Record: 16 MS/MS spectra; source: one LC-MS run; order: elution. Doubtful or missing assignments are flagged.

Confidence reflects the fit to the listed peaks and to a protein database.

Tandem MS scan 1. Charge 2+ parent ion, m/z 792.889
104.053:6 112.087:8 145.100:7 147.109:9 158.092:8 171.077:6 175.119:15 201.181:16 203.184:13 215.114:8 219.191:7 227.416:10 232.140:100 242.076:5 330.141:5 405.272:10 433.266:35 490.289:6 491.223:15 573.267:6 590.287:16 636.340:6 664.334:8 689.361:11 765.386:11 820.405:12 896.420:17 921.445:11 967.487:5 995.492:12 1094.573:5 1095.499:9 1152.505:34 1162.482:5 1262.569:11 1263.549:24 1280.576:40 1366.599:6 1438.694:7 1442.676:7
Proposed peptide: [iTRAQ8plex]-QGC[Propionamide]TMVVGSDGR [90%]
PTMs: an iTRAQ 8-plex tag on the N-terminus and propionamide on C3; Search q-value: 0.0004; Neutral mass: 1583.763 Da
Assignments:
104.053 6 imm. M
112.087 8 imm. R-NH3
145.100 7 unknown
147.109 9 unknown
158.092 8 y1-NH3+
171.077 6 unknown
175.119 15 y1+
201.181 16 unknown
203.184 13 unknown
215.114 8 y2-NH3+
219.191 7 unknown
227.416 10 unknown
232.140 100 y2+
242.076 5 unknown
330.141 5 y3-NH3+
405.272 10 a1+
433.266 35 b1+
490.289 6 b2+
491.223 15 y5+
573.267 6 y6-NH3+
590.287 16 y6+
636.340 6 a3+
664.334 8 b3+
689.361 11 y7+
765.386 11 b4+
820.405 12 y8+
896.420 17 b5+
921.445 11 y9+
967.487 5 unknown
995.492 12 b6+
1094.573 5 b7+
1095.499 9 y10+
1152.505 34 y11+
1162.482 5 unknown
1262.569 11 unknown
1263.549 24 unknown
1280.576 40 unknown
1366.599 6 unknown
1438.694 7 unknown
1442.676 7 unknown

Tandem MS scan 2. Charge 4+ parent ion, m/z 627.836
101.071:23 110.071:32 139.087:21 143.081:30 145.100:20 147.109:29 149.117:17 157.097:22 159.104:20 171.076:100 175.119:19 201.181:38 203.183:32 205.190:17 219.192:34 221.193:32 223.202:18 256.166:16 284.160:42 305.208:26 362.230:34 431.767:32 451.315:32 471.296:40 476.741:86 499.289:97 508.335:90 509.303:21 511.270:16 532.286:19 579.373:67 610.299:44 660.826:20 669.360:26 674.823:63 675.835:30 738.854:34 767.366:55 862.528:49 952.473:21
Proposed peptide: [iTRAQ8plex]-GHP[Oxidation]GP[Oxidation]P[Oxidation]GPP[Oxidation]GEQGLP[Oxidation]GLAGK[iTRAQ8plex] [70%]
Neutral mass: 2507.315 Da
Assignments:
101.071 23 imm. Q
110.071 32 imm. H
139.087 21 unknown
143.081 30 P[Oxidation]G-CO internal
145.100 20 unknown
147.109 29 unknown
149.117 17 unknown
157.097 22 unknown
159.104 20 unknown
171.076 100 P[Oxidation]G internal
175.119 19 unknown
201.181 38 unknown
203.183 32 unknown
205.190 17 unknown
219.192 34 unknown
221.193 32 unknown
223.202 18 unknown
256.166 16 unknown
284.160 42 GLP[Oxidation] internal
305.208 26 unknown
362.230 34 b1+
431.767 32 y6++
451.315 32 y1+
471.296 40 a2+
476.741 86 b7++
499.289 97 b2+
508.335 90 y2+
509.303 21 unknown
511.270 16 unknown
532.286 19 unknown
579.373 67 y3+
610.299 44 b10++
660.826 20 unknown
669.360 26 b4+
674.823 63 b11++
675.835 30 unknown
738.854 34 b12++
767.366 55 b13++
862.528 49 y6+
952.473 21 b7+

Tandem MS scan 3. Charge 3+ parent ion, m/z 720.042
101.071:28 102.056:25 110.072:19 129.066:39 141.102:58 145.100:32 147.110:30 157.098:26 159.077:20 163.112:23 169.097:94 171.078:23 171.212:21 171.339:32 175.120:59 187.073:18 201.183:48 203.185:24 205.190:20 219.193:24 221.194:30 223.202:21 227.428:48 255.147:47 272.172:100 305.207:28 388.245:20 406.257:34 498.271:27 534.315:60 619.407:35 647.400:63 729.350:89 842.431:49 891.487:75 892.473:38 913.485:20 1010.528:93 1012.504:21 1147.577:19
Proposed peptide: [iTRAQ8plex]-TAGLEDAGQPALGSSPEPR selected as M+1 [99%]
PTMs: an iTRAQ 8-plex tag on the N-terminus; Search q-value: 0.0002; Neutral mass: 2157.104 Da (M+1 peak)
Assignments:
101.071 28 imm. Q
102.056 25 imm. E
110.072 19 unknown
129.066 39 AG internal
141.102 58 PA-CO internal
145.100 32 unknown
147.110 30 unknown
157.098 26 unknown
159.077 20 DA-CO internal
163.112 23 unknown
169.097 94 PA internal
171.078 23 unknown
171.212 21 unknown
171.339 32 unknown
175.120 59 y1+
187.073 18 DA internal
201.183 48 unknown
203.185 24 unknown
205.190 20 unknown
219.193 24 unknown
221.194 30 unknown
223.202 21 unknown
227.428 48 unknown
255.147 47 y2-NH3+
272.172 100 y2+
305.207 28 unknown
388.245 20 unknown
406.257 34 b1+
498.271 27 y4+
534.315 60 b3+
619.407 35 a4+
647.400 63 b4+
729.350 89 y7+
842.431 49 y8+
891.487 75 b6+
892.473 38 unknown
913.485 20 y9+
1010.528 93 y10+
1012.504 21 unknown
1147.577 19 b9+

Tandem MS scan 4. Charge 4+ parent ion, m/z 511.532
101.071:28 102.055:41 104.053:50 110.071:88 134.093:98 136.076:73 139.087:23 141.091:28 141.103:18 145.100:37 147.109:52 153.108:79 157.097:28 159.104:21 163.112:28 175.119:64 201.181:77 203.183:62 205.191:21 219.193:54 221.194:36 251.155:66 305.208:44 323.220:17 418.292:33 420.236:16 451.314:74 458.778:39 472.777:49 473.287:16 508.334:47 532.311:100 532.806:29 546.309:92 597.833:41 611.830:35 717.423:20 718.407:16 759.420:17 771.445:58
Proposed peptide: [iTRAQ8plex]-LSN[Deamidated]RPAFMPSEGK[iTRAQ8plex] [50%]; alternatively [iTRAQ8plex]-ISN[Deamidated]RPAFMPSEGK[iTRAQ8plex] [50%]
Leucine and isoleucine cannot be told apart here.
Neutral mass: 2042.099 Da
Assignments for the leading candidate:
101.071 28 unknown
102.055 41 imm. E
104.053 50 imm. M
110.071 88 unknown
134.093 98 unknown
136.076 73 unknown
139.087 23 unknown
141.091 28 unknown
141.103 18 unknown
145.100 37 unknown
147.109 52 unknown
153.108 79 unknown
157.097 28 unknown
159.104 21 unknown
163.112 28 unknown
175.119 64 unknown
201.181 77 unknown
203.183 62 unknown
205.191 21 unknown
219.193 54 unknown
221.194 36 unknown
251.155 66 unknown
305.208 44 intact tag
323.220 17 unknown
418.292 33 b1+
420.236 16 unknown
451.314 74 y1+
458.778 39 unknown
472.777 49 b6++
473.287 16 unknown
508.334 47 y2+
532.311 100 unknown
532.806 29 unknown
546.309 92 b7++
597.833 41 unknown
611.830 35 b8++
717.423 20 unknown
718.407 16 unknown
759.420 17 b4-NH3+
771.445 58 unknown

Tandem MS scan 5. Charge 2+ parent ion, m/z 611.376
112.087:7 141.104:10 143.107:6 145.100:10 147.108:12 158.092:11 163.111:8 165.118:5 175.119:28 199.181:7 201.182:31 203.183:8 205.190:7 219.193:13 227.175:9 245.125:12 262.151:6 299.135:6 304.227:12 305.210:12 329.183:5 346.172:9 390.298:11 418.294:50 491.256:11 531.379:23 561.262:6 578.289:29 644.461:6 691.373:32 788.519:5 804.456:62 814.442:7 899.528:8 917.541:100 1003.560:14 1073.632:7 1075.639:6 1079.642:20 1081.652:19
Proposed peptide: [iTRAQ8plex]-LLISGATSR [75%]
Neutral mass: 1220.737 Da
Assignments:
112.087 7 imm. R-NH3
141.104 10 unknown
143.107 6 unknown
145.100 10 unknown
147.108 12 unknown
158.092 11 y1-NH3+
163.111 8 unknown
165.118 5 unknown
175.119 28 y1+
199.181 7 LI-CO internal
201.182 31 unknown
203.183 8 unknown
205.190 7 unknown
219.193 13 unknown
227.175 9 LI internal
245.125 12 y2-NH3+
262.151 6 y2+
299.135 6 unknown
304.227 12 unknown
305.210 12 intact tag
329.183 5 ISGA internal
346.172 9 y3-NH3+
390.298 11 a1+
418.294 50 b1+
491.256 11 y5+
531.379 23 b2+
561.262 6 y6-NH3+
578.289 29 y6+
644.461 6 b3+
691.373 32 y7+
788.519 5 b5+
804.456 62 y8+
814.442 7 unknown
899.528 8 unknown
917.541 100 unknown
1003.560 14 unknown
1073.632 7 unknown
1075.639 6 unknown
1079.642 20 unknown
1081.652 19 unknown

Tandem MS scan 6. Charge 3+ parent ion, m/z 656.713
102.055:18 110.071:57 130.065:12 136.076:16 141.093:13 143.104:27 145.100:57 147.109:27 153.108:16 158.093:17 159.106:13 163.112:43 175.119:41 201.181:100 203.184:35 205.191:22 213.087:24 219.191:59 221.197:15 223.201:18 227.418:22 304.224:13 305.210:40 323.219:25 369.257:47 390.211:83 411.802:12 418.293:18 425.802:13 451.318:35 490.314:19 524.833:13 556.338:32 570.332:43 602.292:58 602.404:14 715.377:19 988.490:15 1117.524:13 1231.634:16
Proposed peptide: [iTRAQ8plex]-K[iTRAQ8plex]LEC[Carbamidomethyl]ILPDGTGR selected as M+1 [99%]
PTMs: an iTRAQ 8-plex tag on the N-terminus, an iTRAQ 8-plex tag on K1 and carbamidomethylation on C4; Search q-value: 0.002; Neutral mass: 1967.117 Da (M+1 peak)
Assignments:
102.055 18 imm. E
110.071 57 unknown
130.065 12 unknown
136.076 16 unknown
141.093 13 unknown
143.104 27 unknown
145.100 57 unknown
147.109 27 unknown
153.108 16 unknown
158.093 17 y1-NH3+
159.106 13 unknown
163.112 43 unknown
175.119 41 y1+
201.181 100 unknown
203.184 35 unknown
205.191 22 unknown
213.087 24 unknown
219.191 59 unknown
221.197 15 unknown
223.201 18 unknown
227.418 22 unknown
304.224 13 unknown
305.210 40 intact tag
323.219 25 unknown
369.257 47 b1++
390.211 83 y4+
411.802 12 unknown
418.293 18 unknown
425.802 13 b2++
451.318 35 unknown
490.314 19 b3++
524.833 13 unknown
556.338 32 unknown
570.332 43 b4++
602.292 58 y6+
602.404 14 unknown
715.377 19 y7+
988.490 15 y9+
1117.524 13 y10+
1231.634 16 unknown

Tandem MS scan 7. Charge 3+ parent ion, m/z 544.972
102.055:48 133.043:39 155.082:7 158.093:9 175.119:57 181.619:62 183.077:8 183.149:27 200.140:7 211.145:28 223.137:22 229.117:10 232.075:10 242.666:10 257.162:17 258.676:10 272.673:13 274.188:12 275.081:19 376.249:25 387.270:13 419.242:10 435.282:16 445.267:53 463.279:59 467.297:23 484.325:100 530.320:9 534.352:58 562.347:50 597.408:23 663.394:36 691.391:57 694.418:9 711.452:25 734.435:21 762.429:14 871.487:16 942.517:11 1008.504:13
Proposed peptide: unassigned
Neutral mass: 1631.894 Da

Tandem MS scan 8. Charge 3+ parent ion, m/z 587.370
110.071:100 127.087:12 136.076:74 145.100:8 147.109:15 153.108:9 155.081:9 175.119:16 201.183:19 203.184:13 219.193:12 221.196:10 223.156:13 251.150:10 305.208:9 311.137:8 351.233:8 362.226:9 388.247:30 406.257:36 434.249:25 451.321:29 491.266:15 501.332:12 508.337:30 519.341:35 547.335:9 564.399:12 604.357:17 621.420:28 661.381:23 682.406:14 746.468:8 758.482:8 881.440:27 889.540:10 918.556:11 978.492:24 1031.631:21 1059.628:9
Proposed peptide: no confident match
Neutral mass: 1759.088 Da

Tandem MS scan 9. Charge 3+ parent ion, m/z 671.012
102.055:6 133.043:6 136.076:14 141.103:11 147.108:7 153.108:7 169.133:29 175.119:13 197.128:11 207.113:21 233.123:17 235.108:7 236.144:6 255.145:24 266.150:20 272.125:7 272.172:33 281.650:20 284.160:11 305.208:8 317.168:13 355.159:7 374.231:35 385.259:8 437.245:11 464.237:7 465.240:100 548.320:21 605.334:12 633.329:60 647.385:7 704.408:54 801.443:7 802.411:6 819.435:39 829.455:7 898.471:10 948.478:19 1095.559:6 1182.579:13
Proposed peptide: [iTRAQ8plex]-C[Carbamidomethyl]PAPVSFEN[Deamidated]GVYIPR [99%]
PTMs: an iTRAQ 8-plex tag on the N-terminus, carbamidomethylation on C1 and deamidation on N9; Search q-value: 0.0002; Neutral mass: 2010.014 Da
Assignments:
102.055 6 imm. E
133.043 6 imm. C(cam)
136.076 14 imm. Y
141.103 11 unknown
147.108 7 unknown
153.108 7 unknown
169.133 29 PV-CO internal
175.119 13 y1+
197.128 11 PV internal
207.113 21 SF-CO internal
233.123 17 unknown
235.108 7 SF internal
236.144 6 unknown
255.145 24 y2-NH3+
266.150 20 y4-NH3++
272.125 7 N[Deamidated]GV internal
272.172 33 y2+
281.650 20 unknown
284.160 11 PVS internal
305.208 8 unknown
317.168 13 unknown
355.159 7 unknown
374.231 35 unknown
385.259 8 y3+
437.245 11 a1+
464.237 7 unknown
465.240 100 b1+
548.320 21 y4+
605.334 12 a3+
633.329 60 b3+
647.385 7 y5+
704.408 54 y6+
801.443 7 unknown
802.411 6 y7-NH3+
819.435 39 y7+
829.455 7 b5+
898.471 10 b6-H2O+
948.478 19 y8+
1095.559 6 y9+
1182.579 13 y10+

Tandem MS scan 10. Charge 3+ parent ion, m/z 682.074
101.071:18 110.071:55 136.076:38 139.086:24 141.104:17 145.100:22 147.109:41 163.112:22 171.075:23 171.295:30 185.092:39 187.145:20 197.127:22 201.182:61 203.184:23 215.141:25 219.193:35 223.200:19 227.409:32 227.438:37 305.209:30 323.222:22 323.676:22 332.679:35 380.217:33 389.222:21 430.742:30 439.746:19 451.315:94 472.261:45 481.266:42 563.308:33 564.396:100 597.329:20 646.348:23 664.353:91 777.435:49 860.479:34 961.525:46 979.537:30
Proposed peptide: [iTRAQ8plex]-GSNTLTTLTTSVLK[iTRAQ8plex] [90%]
PTMs: an iTRAQ 8-plex tag on the N-terminus and an iTRAQ 8-plex tag on K14; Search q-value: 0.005; Neutral mass: 2043.200 Da
Assignments:
101.071 18 unknown
110.071 55 unknown
136.076 38 unknown
139.086 24 unknown
141.104 17 unknown
145.100 22 unknown
147.109 41 unknown
163.112 22 unknown
171.075 23 unknown
171.295 30 unknown
185.092 39 unknown
187.145 20 unknown
197.127 22 unknown
201.182 61 unknown
203.184 23 unknown
215.141 25 unknown
219.193 35 unknown
223.200 19 unknown
227.409 32 unknown
227.438 37 unknown
305.209 30 intact tag
323.222 22 unknown
323.676 22 unknown
332.679 35 unknown
380.217 33 unknown
389.222 21 unknown
430.742 30 unknown
439.746 19 unknown
451.315 94 y1+
472.261 45 unknown
481.266 42 unknown
563.308 33 b3+
564.396 100 y2+
597.329 20 unknown
646.348 23 b4-H2O+
664.353 91 b4+
777.435 49 b5+
860.479 34 b6-H2O+
961.525 46 b7-H2O+
979.537 30 b7+

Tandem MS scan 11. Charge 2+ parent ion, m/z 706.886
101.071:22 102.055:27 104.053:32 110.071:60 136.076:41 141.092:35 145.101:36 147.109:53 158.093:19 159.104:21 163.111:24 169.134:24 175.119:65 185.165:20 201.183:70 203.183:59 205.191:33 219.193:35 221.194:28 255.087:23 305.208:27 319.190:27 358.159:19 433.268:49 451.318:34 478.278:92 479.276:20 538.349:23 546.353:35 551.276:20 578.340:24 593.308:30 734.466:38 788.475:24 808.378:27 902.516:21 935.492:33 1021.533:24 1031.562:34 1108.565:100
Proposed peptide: [iTRAQ8plex]-SSVLEN[Deamidated]FVGR [99%]
PTMs: an iTRAQ 8-plex tag on the N-terminus and deamidation on N6; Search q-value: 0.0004; Neutral mass: 1411.757 Da
Assignments:
101.071 22 unknown
102.055 27 imm. E
104.053 32 unknown
110.071 60 unknown
136.076 41 unknown
141.092 35 unknown
145.101 36 unknown
147.109 53 unknown
158.093 19 y1-NH3+
159.104 21 unknown
163.111 24 unknown
169.134 24 unknown
175.119 65 y1+
185.165 20 unknown
201.183 70 unknown
203.183 59 unknown
205.191 33 unknown
219.193 35 unknown
221.194 28 unknown
255.087 23 unknown
305.208 27 unknown
319.190 27 unknown
358.159 19 LEN[Deamidated] internal
433.268 49 unknown
451.318 34 unknown
478.278 92 y4+
479.276 20 b2+
538.349 23 unknown
546.353 35 unknown
551.276 20 unknown
578.340 24 b3+
593.308 30 y5+
734.466 38 unknown
788.475 24 unknown
808.378 27 unknown
902.516 21 unknown
935.492 33 b6+
1021.533 24 y9+
1031.562 34 unknown
1108.565 100 unknown

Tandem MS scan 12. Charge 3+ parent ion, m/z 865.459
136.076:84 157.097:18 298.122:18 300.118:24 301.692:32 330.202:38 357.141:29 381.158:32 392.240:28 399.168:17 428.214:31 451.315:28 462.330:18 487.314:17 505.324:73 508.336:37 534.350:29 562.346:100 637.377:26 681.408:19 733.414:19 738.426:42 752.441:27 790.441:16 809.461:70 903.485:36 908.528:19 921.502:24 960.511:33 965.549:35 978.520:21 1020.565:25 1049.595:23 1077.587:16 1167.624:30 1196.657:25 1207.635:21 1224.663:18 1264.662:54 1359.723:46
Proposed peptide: [iTRAQ8plex]-SIPMSTVFYPSDGVATE[Carbamidomethyl]K[iTRAQ8plex] [75%]
Neutral mass: 2593.355 Da
Assignments:
136.076 84 imm. Y
157.097 18 GV internal
298.122 18 unknown
300.118 24 PSD internal
301.692 32 unknown
330.202 38 unknown
357.141 29 PSDG internal
381.158 32 unknown
392.240 28 b1+
399.168 17 unknown
428.214 31 unknown
451.315 28 y1+
462.330 18 unknown
487.314 17 b2-H2O+
505.324 73 b2+
508.336 37 unknown
534.350 29 unknown
562.346 100 unknown
637.377 26 y2+
681.408 19 unknown
733.414 19 b4+
738.426 42 y3+
752.441 27 unknown
790.441 16 unknown
809.461 70 y4+
903.485 36 b6-H2O+
908.528 19 y5+
921.502 24 b6+
960.511 33 unknown
965.549 35 y6+
978.520 21 unknown
1020.565 25 b7+
1049.595 23 unknown
1077.587 16 unknown
1167.624 30 b8+
1196.657 25 unknown
1207.635 21 unknown
1224.663 18 unknown
1264.662 54 y9+
1359.723 46 unknown

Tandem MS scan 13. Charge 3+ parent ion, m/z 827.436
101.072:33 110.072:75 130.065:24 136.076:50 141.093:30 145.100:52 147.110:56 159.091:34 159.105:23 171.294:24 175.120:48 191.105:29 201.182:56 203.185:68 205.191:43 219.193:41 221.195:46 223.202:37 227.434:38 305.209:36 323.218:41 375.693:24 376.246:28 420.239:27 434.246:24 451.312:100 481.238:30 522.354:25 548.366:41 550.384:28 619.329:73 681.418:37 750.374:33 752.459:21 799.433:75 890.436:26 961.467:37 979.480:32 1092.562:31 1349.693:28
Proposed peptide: [iTRAQ8plex]-DQAMASALFSADSQAMVK[iTRAQ8plex] selected as M+1 [98%]
PTMs: an iTRAQ 8-plex tag on the N-terminus and an iTRAQ 8-plex tag on K18; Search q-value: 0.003; Neutral mass: 2479.286 Da (M+1 peak)
Assignments:
101.072 33 imm. Q
110.072 75 unknown
130.065 24 unknown
136.076 50 unknown
141.093 30 unknown
145.100 52 unknown
147.110 56 unknown
159.091 34 unknown
159.105 23 unknown
171.294 24 unknown
175.120 48 unknown
191.105 29 unknown
201.182 56 unknown
203.185 68 unknown
205.191 43 unknown
219.193 41 unknown
221.195 46 unknown
223.202 37 unknown
227.434 38 unknown
305.209 36 intact tag
323.218 41 unknown
375.693 24 unknown
376.246 28 unknown
420.239 27 b1+
434.246 24 unknown
451.312 100 y1+
481.238 30 unknown
522.354 25 unknown
548.366 41 unknown
550.384 28 y2+
619.329 73 b3+
681.418 37 y3+
750.374 33 b4+
752.459 21 y4+
799.433 75 unknown
890.436 26 b6-H2O+
961.467 37 b7-H2O+
979.480 32 b7+
1092.562 31 b8+
1349.693 28 unknown

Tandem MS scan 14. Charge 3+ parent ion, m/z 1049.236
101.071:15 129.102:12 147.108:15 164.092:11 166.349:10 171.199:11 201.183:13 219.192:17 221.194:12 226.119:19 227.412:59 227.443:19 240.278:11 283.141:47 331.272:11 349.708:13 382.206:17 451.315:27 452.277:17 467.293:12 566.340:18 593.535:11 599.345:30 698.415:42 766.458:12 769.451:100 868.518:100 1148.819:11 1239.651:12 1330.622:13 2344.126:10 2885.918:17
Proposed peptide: [iTRAQ8plex]-FFVAVPGQVISPQSGSSGTDLTVDK[iTRAQ8plex] selected as M+1 [85%]
PTMs: an iTRAQ 8-plex tag on the N-terminus and an iTRAQ 8-plex tag on K25; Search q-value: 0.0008; Neutral mass: 3144.686 Da (M+1 peak)
Assignments:
101.071 15 imm. Q
129.102 12 unknown
147.108 15 unknown
164.092 11 unknown
166.349 10 unknown
171.199 11 unknown
201.183 13 unknown
219.192 17 unknown
221.194 12 unknown
226.119 19 PQ internal
227.412 59 unknown
227.443 19 unknown
240.278 11 unknown
283.141 47 unknown
331.272 11 unknown
349.708 13 unknown
382.206 17 VPGQ internal
451.315 27 y1+
452.277 17 b1+
467.293 12 unknown
566.340 18 y2+
593.535 11 unknown
599.345 30 b2+
698.415 42 b3+
766.458 12 y4+
769.451 100 b4+
868.518 100 b5+
1148.819 11 unknown
1239.651 12 y9+
1330.622 13 unknown
2344.126 10 unknown
2885.918 17 unknown

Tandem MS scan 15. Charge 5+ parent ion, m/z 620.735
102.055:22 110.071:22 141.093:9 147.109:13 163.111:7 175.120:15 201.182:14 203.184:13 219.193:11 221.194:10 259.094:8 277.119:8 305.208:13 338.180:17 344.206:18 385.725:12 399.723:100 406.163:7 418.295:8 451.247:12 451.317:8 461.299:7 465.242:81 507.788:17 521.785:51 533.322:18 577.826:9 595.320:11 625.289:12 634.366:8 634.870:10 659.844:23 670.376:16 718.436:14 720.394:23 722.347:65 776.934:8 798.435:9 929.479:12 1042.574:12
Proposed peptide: [iTRAQ8plex]-LDHQMIFEEVIGDLK[iTRAQ8plex]PGTEYR selected as M+1 [99%]
PTMs: an iTRAQ 8-plex tag on the N-terminus and an iTRAQ 8-plex tag on K15; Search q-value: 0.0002; Neutral mass: 3098.639 Da (M+1 peak)
Assignments:
102.055 22 imm. E
110.071 22 imm. H
141.093 9 unknown
147.109 13 unknown
163.111 7 unknown
175.120 15 y1+
201.182 14 unknown
203.184 13 unknown
219.193 11 unknown
221.194 10 unknown
259.094 8 unknown
277.119 8 FE internal
305.208 13 unknown
338.180 17 y2+
344.206 18 unknown
385.725 12 unknown
399.723 100 b4++
406.163 7 FEE internal
418.295 8 b1+
451.247 12 unknown
451.317 8 unknown
461.299 7 unknown
465.242 81 b5++
507.788 17 unknown
521.785 51 b6++
533.322 18 b2+
577.826 9 y7++
595.320 11 b7++
625.289 12 y5+
634.366 8 y8++
634.870 10 y8++ isotope
659.844 23 b8++
670.376 16 b3+
718.436 14 GDLK[iTRAQ8plex] internal
720.394 23 y10++
722.347 65 y6+
776.934 8 y11++
798.435 9 b4+
929.479 12 b5+
1042.574 12 b6+

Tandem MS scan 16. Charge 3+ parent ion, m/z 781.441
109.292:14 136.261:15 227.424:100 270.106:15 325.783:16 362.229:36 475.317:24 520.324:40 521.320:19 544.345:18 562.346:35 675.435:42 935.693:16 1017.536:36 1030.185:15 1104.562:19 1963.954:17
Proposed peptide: [iTRAQ8plex]-GISLPTPPGLSPGDLDVFVR selected as M+1 [90%]
PTMs: an iTRAQ 8-plex tag on the N-terminus; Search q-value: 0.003; Neutral mass: 2341.301 Da (M+1 peak)
Assignments:
109.292 14 unknown
136.261 15 unknown
227.424 100 unknown
270.106 15 PGD internal
325.783 16 unknown
362.229 36 b1+
475.317 24 b2+
520.324 40 y4+
521.320 19 unknown
544.345 18 b3-H2O+
562.346 35 b3+
675.435 42 b4+
935.693 16 unknown
1017.536 36 y9+
1030.185 15 unknown
1104.562 19 y10+
1963.954 17 unknown

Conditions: The sample derives from Capra hircus. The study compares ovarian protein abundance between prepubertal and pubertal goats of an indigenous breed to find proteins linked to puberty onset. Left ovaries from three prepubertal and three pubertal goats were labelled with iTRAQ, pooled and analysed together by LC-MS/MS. Recorded for this sample: strain: Anhui white goat; material: ovary; itraq mix: prepubertal and pubertal ovaries. Cleaved with trypsin. Spectra from Q Exactive HF.